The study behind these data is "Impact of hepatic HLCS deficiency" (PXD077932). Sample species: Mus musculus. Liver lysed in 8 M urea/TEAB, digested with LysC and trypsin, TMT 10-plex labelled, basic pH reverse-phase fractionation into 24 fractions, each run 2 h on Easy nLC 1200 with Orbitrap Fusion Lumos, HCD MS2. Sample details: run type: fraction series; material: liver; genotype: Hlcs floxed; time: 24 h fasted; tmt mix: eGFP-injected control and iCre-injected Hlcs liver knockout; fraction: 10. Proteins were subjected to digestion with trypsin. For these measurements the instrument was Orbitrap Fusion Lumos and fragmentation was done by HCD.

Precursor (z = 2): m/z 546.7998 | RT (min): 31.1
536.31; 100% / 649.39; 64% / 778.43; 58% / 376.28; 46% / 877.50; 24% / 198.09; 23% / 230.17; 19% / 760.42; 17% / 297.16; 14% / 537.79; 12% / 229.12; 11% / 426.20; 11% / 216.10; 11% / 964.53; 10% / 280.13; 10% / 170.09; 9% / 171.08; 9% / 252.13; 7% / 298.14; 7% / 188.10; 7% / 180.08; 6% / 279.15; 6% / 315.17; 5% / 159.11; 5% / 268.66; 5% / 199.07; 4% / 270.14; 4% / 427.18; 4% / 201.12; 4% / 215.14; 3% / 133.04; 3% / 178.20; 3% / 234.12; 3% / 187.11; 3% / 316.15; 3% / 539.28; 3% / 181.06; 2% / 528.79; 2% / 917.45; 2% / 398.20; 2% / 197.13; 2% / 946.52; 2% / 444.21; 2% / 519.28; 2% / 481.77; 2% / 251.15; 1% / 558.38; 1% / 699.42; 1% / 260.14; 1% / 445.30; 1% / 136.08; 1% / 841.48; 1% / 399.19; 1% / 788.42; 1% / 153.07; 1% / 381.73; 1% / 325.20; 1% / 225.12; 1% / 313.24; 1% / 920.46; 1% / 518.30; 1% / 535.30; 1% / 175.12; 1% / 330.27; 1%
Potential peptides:
1) [Acetyl]-AGVSSLC[Carbamidomethyl]K[TMT6plex] (confidence 0.75)
Measured neutral mass: 1091.585 Da
Fragment ions: 133.04 [C(cam) immonium], 153.07 [b2-H2O], 159.11 [int(VS-CO)], 171.08 [b2], 187.11 [int(VS)], 201.12 [int(SL)], 230.17 [tag ion], 252.13 [b3-H2O], 270.14 [b3], 376.28 [y1], 426.20 [b5-H2O], 444.21 [b5], 481.77 [y7-NH3²⁺], 518.30 [y2-H2O], 519.28 [y2-NH3], 536.31 [y2], 537.79 [p-H2O²⁺], 539.28 [b6-H2O], 649.39 [y3]